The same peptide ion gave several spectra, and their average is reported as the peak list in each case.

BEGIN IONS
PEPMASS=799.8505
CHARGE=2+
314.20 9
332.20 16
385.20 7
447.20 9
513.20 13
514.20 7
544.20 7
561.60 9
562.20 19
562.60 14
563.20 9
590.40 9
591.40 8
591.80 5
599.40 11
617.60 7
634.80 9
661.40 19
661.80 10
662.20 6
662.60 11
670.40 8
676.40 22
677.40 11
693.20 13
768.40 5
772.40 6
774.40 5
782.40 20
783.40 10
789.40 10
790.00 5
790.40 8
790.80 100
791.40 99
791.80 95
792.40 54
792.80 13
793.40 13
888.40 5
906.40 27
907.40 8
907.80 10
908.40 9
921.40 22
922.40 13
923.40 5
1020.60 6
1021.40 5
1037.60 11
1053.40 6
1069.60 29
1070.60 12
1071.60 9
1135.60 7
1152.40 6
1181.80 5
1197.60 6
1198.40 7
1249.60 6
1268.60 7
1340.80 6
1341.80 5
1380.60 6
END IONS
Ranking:
1. QMAAQYNMVDDGAGK, high, 99%
PTMs: none
Elemental formula: C65H103N19O24S2
Theoretical neutral mass: 1597.6865 Da
Intensity explained: 53%
Residues whose order the peaks leave open: Q1-M2, G12-K15
Annotation: p-H2O^2+ (790.80) | y8 (792.40) | y10 (1069.60) | y9 (906.40) | b8-NH3 (921.40) | b6-NH3 (676.40) | y7 (661.40) | y6 (562.20) | y4 (332.20) | b8-NH3 isotope (922.40) | b5-NH3 (513.20) | b6 (693.20) | y10 isotope (1070.60) | b6-NH3 isotope (677.40) | b9 (1037.60) | y11^2+ (599.40) | b7-H2O (789.40) | y5 (447.20) | b3-NH3 or y4-H2O (314.20) | y12^2+ (634.80) | y13^2+ (670.40) | y9 isotope (907.40) | b10-NH3 (1135.60) | y6-H2O (544.20) | b4-NH3 (385.20) | y12 (1268.60) | b10 (1152.40) | b11-H2O (1249.60) | y11 (1197.60) | b9-NH3 (1020.60) | y8-H2O (774.40) | y9-H2O (888.40)

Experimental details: The biological source of the sample is Danio rerio. Peptides were fragmented with CID. Expect fragment mass errors of up to 0.5 m/z.